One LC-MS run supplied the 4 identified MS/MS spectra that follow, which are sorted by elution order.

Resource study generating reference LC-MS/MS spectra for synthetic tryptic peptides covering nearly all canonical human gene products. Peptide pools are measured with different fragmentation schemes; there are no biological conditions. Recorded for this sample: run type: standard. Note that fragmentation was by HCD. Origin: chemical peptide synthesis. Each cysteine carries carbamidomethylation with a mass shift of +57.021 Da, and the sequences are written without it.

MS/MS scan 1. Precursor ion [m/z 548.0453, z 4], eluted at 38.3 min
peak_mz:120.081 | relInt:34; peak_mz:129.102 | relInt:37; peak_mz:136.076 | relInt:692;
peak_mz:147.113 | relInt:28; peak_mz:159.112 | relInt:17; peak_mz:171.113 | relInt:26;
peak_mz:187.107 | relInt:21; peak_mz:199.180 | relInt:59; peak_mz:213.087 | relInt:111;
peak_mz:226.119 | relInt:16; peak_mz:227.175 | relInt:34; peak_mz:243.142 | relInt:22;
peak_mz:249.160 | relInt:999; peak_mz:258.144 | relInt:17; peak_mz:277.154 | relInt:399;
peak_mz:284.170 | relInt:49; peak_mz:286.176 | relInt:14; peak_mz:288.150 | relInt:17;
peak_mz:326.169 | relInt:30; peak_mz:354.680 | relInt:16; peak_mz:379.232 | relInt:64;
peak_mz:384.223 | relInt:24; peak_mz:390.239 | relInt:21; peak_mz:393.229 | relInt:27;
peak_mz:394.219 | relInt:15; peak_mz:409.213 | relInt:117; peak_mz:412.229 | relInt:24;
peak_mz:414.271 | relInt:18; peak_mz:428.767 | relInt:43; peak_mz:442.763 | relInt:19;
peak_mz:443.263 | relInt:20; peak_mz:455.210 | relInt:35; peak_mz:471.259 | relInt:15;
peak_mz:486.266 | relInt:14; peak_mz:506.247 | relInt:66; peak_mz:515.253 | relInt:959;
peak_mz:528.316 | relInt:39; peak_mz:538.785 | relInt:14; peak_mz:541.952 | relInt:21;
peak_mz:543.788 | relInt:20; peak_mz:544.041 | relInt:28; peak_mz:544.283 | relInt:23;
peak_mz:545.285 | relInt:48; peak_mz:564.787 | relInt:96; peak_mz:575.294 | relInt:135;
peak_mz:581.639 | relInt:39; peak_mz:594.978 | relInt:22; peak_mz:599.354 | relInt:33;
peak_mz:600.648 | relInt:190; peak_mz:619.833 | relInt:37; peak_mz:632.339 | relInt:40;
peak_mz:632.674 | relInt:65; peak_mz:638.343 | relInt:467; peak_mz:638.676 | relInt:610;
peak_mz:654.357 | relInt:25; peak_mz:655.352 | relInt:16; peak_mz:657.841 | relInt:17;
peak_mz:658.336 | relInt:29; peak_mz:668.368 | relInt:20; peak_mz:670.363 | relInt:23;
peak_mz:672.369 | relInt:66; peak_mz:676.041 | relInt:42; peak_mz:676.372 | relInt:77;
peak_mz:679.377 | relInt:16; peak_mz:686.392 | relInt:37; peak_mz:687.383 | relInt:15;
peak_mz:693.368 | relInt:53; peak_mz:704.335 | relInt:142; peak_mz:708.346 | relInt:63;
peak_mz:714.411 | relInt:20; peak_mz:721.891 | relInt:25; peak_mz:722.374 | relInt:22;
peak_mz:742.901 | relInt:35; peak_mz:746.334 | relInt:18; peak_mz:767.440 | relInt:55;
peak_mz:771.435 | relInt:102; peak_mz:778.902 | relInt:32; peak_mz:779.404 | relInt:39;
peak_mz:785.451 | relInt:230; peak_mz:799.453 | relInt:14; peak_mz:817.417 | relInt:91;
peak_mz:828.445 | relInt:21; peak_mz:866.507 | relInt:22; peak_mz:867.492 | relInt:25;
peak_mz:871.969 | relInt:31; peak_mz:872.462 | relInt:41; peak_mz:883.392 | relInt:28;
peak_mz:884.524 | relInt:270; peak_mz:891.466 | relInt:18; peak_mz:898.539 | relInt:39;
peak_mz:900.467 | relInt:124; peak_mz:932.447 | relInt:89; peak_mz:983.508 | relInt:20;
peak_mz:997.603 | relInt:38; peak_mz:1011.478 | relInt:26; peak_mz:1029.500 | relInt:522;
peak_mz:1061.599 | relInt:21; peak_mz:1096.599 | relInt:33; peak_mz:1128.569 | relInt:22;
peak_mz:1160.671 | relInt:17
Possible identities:
1. YLLGSVNKSVVPDLEYQHK, very strong
Formula: C100H157N25O30
Calculated mass: 2188.1528 Da
Bond coverage: 17 of 18
Fragment annotation: 129.10 [y1-H2O], 136.08 [Imm-Y], 147.11 [y1], 159.11 [internal SV-CO], 171.11 [internal LG], 187.11 [internal SV], 199.18 [internal LL-CO], 213.09 [internal PD], 227.18 [internal LL], 249.16 [a2], 258.14 [internal LGS], 277.15 [b2], 284.17 [y2], 286.18 [internal SVV], 288.15 [y4^2], 326.17 [internal PDL], 390.24 [b3], 394.22 [y3-H2O], 409.21 [y6^2], 412.23 [y3], 414.27 [internal KSVV], 506.25 [y8-H2O^2], 515.25 [y8^2], 543.79 [precursor-NH3^4], 544.04 [precursor-NH3^4 13C], 564.79 [y9^2], 575.29 [y4], 581.64 [y15^3], 600.65 [y16^3], 638.34 [y17^3], 638.68 [y17^3 13C], 657.84 [y11^2], 676.04 [y18^3], 676.37 [y18^3 13C], 704.34 [y5], 721.89 [y12^2], 746.33 [internal PDLEYQ], 778.90 [y13^2], 779.40 [y13^2 13C], 817.42 [y6], 828.45 [y14^2], 891.47 [y16-H2O^2], 900.47 [y16^2], 932.45 [y7], 1029.50 [y8], 1061.60 [b10], 1128.57 [y9], 1160.67 [b11]

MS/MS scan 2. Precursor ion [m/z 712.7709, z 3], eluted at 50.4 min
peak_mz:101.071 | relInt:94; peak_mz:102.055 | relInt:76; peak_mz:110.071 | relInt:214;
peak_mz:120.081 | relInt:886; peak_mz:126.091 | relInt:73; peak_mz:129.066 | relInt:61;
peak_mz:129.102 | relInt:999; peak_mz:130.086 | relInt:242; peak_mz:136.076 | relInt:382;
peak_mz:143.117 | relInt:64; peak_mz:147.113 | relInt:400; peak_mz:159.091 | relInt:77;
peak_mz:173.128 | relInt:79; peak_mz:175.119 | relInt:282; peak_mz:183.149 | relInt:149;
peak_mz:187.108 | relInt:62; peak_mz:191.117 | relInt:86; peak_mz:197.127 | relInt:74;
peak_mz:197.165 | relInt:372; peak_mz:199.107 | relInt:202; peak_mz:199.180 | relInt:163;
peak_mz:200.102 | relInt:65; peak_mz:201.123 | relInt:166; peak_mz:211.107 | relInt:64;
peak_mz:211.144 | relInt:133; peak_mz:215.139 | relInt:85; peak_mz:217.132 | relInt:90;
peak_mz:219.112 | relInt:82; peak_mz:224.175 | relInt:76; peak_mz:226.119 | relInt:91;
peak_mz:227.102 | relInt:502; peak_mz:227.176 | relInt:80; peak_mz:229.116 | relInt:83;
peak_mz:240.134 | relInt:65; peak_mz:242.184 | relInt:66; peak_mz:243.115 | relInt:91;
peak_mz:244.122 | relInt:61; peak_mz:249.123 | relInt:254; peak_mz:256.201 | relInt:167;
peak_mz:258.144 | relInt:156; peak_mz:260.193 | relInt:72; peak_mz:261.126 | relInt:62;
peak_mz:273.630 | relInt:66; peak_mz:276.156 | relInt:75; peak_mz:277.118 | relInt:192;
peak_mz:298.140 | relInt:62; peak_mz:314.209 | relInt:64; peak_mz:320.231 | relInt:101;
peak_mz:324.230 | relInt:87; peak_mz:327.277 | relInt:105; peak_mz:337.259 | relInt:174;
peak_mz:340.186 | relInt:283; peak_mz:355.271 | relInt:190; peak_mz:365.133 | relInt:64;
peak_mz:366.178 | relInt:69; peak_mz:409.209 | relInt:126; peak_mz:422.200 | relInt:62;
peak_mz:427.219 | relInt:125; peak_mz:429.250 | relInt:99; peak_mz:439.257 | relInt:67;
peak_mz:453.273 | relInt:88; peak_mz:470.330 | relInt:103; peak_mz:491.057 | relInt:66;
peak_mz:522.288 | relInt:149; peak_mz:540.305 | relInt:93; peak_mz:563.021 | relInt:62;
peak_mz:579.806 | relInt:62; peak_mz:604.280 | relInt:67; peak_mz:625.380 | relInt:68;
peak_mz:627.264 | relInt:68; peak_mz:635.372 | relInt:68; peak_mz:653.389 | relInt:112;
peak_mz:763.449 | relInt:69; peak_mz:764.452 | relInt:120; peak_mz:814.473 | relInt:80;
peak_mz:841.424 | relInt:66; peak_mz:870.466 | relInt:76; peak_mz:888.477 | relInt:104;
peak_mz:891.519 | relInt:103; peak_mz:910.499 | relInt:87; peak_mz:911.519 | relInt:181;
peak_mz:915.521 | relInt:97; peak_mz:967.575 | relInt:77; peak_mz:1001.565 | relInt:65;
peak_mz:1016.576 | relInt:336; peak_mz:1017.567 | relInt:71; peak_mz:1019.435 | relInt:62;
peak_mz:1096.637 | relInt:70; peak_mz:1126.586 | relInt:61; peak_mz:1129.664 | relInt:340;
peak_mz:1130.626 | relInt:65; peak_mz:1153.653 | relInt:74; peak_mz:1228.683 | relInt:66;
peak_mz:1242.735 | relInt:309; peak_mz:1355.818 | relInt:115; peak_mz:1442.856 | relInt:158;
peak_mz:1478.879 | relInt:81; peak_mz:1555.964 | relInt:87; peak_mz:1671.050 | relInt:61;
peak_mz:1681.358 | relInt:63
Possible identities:
1. KLLPELSLLITTRPTALEK, very strong
Formula: C98H174N24O28
Calculated mass: 2135.2929 Da
Bond coverage: 12 of 18
Fragment annotation: 102.06 [Imm-E], 129.10 [y1-H2O], 130.09 [y1-NH3], 147.11 [y1], 224.18 [b2-H2O], 242.18 [b2], 258.14 [y2-H2O], 276.16 [y2], 314.21 [internal LSL], 324.23 [internal LLP], 327.28 [a3], 337.26 [b3-H2O], 340.19 [internal LPE], 355.27 [b3], 427.22 [internal PELS], 453.27 [internal LLPE], 540.31 [internal PELSL], 653.39 [internal PELSLL], 764.45 [b7-NH3], 814.47 [y7], 891.52 [y16^2], 915.52 [y8], 1016.58 [y9], 1129.66 [y10], 1242.74 [y11], 1355.82 [y12], 1442.86 [y13], 1555.96 [y14]

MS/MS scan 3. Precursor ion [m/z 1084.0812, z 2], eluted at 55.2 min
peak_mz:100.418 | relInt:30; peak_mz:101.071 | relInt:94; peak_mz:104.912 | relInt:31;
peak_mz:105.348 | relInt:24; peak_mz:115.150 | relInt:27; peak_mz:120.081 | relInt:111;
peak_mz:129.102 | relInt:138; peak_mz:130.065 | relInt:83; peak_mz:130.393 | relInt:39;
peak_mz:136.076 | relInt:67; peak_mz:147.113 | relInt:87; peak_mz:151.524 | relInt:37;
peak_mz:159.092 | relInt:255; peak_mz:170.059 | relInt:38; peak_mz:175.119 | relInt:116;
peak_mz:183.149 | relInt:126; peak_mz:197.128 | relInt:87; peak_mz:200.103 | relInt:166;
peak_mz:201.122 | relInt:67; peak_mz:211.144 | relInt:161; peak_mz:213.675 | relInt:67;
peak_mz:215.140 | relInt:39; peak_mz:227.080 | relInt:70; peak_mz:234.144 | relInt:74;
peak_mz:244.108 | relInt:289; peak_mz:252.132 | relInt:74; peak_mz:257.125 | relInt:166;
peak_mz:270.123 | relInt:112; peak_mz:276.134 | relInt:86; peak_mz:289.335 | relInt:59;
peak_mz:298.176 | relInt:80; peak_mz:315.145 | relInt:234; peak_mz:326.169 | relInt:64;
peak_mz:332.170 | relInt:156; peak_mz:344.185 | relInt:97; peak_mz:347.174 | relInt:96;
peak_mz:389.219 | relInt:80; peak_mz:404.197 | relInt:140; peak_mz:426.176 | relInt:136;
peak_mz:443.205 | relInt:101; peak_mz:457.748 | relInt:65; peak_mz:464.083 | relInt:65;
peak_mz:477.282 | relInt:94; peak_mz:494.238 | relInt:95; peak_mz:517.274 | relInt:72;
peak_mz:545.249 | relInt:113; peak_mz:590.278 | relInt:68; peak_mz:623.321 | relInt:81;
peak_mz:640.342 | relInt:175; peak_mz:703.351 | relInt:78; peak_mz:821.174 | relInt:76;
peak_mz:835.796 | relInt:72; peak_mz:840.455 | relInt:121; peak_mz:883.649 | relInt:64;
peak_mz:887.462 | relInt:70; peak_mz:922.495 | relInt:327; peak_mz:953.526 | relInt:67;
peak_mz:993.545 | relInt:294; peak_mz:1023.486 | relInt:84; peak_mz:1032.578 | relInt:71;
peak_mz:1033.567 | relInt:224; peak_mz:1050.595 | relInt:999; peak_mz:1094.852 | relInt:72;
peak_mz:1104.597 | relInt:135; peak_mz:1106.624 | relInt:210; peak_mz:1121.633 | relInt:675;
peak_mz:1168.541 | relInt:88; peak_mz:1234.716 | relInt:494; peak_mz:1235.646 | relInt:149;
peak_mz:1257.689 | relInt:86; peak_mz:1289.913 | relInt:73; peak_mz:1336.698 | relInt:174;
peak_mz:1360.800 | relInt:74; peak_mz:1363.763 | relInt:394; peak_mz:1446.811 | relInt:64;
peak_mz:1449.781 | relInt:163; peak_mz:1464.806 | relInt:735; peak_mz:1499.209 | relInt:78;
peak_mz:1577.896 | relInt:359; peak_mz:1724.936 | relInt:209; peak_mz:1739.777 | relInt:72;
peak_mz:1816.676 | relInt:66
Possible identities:
1. WGAQFLTELAPLSIYSSRK, very strong
Formula: C101H155N25O28
Calculated mass: 2166.1473 Da
Bond coverage: 13 of 18
Fragment annotation: 101.07 [Imm-Q], 120.08 [Imm-F], 129.10 [y1-H2O], 136.08 [Imm-Y], 147.11 [y1], 159.09 [Imm-W], 183.15 [internal PL-CO], 197.13 [internal LT-H2O], 200.10 [internal AQ], 201.12 [internal LS], 211.14 [internal PL], 215.14 [internal LT], 244.11 [b2], 257.13 [internal GAQ], 276.13 [internal QF], 298.18 [internal PLS], 315.15 [b3], 326.17 [internal LTE-H2O], 344.19 [internal LTE], 347.17 [internal AQF], 389.22 [internal QFL], 426.18 [b4-NH3], 443.21 [b4], 477.28 [y4], 494.24 [internal YSSR], 590.28 [b5], 623.32 [y5-NH3], 640.34 [y5], 703.35 [b6], 840.46 [y7], 1032.58 [y9-H2O], 1033.57 [y9-NH3], 1050.60 [y9], 1104.60 [y10-NH3], 1121.63 [y10], 1234.72 [y11], 1363.76 [y12], 1446.81 [y13-H2O], 1464.81 [y13], 1577.90 [y14], 1724.94 [y15]

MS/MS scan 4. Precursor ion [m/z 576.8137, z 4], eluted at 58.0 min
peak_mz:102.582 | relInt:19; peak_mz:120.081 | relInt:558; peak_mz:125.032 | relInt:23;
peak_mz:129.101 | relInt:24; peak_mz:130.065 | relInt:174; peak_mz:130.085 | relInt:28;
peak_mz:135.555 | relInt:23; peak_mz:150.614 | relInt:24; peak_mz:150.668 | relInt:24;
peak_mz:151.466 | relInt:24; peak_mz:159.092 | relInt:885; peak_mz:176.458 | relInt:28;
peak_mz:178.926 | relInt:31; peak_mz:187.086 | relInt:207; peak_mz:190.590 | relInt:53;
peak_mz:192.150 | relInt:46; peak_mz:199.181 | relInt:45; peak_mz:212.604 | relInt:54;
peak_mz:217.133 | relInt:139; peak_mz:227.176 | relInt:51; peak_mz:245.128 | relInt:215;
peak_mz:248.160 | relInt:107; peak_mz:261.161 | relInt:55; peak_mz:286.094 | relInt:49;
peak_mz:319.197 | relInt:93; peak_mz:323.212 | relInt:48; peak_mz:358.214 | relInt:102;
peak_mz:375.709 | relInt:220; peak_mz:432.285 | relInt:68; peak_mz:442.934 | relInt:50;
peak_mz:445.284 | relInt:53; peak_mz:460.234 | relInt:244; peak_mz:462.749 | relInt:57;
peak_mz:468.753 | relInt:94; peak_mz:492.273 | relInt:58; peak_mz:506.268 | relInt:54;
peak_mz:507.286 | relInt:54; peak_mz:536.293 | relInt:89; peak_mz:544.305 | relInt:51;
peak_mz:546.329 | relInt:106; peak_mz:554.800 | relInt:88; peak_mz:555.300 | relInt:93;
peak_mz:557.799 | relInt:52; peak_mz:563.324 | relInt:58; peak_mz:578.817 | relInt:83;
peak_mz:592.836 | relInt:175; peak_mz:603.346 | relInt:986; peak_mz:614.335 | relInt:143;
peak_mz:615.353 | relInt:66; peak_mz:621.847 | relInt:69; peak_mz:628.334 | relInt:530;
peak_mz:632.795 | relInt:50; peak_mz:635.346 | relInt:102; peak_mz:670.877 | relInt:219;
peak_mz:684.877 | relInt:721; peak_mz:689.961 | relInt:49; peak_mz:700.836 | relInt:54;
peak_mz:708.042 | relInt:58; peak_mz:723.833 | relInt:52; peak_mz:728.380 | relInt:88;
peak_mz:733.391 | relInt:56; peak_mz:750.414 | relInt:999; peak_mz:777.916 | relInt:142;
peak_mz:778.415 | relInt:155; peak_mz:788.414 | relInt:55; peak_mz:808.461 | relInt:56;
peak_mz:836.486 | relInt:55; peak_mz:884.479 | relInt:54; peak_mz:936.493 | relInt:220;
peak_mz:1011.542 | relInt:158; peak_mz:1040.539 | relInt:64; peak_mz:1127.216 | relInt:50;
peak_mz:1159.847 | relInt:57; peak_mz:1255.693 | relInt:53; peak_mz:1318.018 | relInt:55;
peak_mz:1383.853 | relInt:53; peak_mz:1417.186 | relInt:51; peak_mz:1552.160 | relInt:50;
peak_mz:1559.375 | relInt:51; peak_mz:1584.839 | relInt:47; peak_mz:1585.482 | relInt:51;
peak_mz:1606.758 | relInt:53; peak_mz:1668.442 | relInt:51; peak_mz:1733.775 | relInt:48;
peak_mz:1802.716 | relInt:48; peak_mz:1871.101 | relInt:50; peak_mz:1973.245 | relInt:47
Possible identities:
1. SPHLKYWVPFIWFGNLATK, very strong
Formula: C116H162N26O24
Calculated mass: 2303.2255 Da
Bond coverage: 11 of 18
Fragment annotation: 120.08 [Imm-F], 129.10 [y1-H2O], 130.09 [y1-NH3], 159.09 [Imm-W], 217.13 [internal PF-CO], 245.13 [internal PF], 248.16 [y2], 261.16 [internal FI], 319.20 [y3], 358.21 [internal PFI], 375.71 [y7^2], 432.29 [y4], 460.23 [y8-NH3^2], 468.75 [y8^2], 546.33 [y5], 554.80 [b9^2], 555.30 [b9^2 13C], 563.32 [b5], 603.35 [y6], 628.33 [b10^2], 684.88 [b11^2], 733.39 [y7-NH3], 750.41 [y7], 777.92 [b12^2], 778.42 [b12^2 13C], 936.49 [y8], 1011.54 [b8]